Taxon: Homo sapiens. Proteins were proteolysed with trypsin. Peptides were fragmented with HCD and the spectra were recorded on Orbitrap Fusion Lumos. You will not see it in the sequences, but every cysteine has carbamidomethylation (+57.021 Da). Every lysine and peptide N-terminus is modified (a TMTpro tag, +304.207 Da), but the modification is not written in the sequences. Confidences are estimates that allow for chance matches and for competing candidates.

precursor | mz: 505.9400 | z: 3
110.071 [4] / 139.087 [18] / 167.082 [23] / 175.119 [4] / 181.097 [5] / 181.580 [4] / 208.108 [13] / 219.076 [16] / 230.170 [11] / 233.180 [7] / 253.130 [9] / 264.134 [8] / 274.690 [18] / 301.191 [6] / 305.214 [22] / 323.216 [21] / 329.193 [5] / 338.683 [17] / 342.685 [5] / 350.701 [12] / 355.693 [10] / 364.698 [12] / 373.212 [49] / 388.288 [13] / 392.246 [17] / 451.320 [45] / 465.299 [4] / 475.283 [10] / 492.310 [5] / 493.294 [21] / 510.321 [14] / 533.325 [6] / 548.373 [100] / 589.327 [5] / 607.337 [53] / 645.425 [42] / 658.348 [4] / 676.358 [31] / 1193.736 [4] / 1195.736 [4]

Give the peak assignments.
274.690 = y2++; 305.214 = whole tag; 323.216 = y3++; 392.246 = b1; 451.320 = y1; 465.299 = a2; 475.283 = b2-H2O; 493.294 = b2; 548.373 = y2; 589.327 = b3-H2O; 607.337 = b3; 645.425 = y3; 676.358 = b4-H3PO4

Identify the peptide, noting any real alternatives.
STNS[+79.9663]PPPK
How sure: 0.99